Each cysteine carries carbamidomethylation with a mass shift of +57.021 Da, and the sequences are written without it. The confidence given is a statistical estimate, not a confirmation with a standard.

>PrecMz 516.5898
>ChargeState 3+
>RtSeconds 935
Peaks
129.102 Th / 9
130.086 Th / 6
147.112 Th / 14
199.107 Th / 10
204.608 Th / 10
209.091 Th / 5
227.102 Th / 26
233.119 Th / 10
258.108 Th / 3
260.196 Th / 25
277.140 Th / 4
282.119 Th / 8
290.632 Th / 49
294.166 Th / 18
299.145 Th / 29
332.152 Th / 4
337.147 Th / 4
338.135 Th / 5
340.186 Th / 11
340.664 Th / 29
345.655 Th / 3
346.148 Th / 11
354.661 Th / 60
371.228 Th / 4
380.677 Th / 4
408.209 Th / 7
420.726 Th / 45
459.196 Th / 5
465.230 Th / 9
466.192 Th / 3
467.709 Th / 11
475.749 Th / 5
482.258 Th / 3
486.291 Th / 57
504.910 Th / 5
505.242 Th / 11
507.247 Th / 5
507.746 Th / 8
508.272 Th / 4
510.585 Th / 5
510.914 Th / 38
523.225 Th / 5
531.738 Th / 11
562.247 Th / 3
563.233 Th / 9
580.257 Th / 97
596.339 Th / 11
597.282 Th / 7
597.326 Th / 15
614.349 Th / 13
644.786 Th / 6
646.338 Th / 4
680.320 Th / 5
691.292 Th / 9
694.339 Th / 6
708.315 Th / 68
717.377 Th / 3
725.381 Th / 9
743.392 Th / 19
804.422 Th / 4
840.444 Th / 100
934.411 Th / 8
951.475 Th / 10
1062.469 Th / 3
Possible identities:
#1 RHNGDQPEQPELK: confident
Formula: C64H102N22O23; Calculated monoisotopic mass: 1546.7488 Da; Precursor error: -0.8 ppm; Matched intensity: 87%; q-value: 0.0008; From protein: Forkhead box protein K2 (FOXK2, Q01167); Position in protein: 618-630; Residues the ladder does not order: R1-H2, P10-E11
Labelled peaks: 147.112 (y1+) | 260.196 (y2+) | 486.291 (y4+) | 614.349 (y5+) | 743.392 (y6+) | 840.444 (y7+) | 420.726 (y7++) | 294.166 (b2+) | 408.209 (b3+) | 204.608 (b3++) | 465.230 (b4+) | 233.119 (b4++) | 580.257 (b5+) | 290.632 (b5++) | 708.315 (b6+) | 354.661 (b6++) | 934.411 (b8+) | 467.709 (b8++) | 1062.469 (b9+) | 531.738 (b9++) | 644.786 (b11++) | 129.102 (y1-H2O+) | 130.086 (y1-NH3+) | 371.228 (y3-H2O+) | 596.339 (y5-H2O+) | 597.326 (y5-NH3+) | 725.381 (y6-H2O+) | 951.475 (y8-NH3+) | 475.749 (y8-H2O++) | 277.140 (b2-NH3+) | 562.247 (b5-H2O+) | 563.233 (b5-NH3+) | 282.119 (b5-NH3++) | 691.292 (b6-NH3+) | 345.655 (b6-H2O++) | 346.148 (b6-NH3++) | 459.196 (b8-NH3++) | 523.225 (b9-NH3++) | 680.320 (a6+) | 510.585 (precursor-H2O+++) | 510.914 (precursor-NH3+++) | 199.107 (int(PE-CO)) | 209.091 (int(PE-H2O)) | 227.102 (int(PE)) | 258.108 (int(EQ)) | 340.186 (int(PEL)) | 694.339 (int(PEQPEL))

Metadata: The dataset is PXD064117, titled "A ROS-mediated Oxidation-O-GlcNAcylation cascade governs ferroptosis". Sample source (organism): Homo sapiens. The protein sample was treated with trypsin for digestion. Instrument used: Orbitrap Fusion Lumos. Fragmentation used: HCD.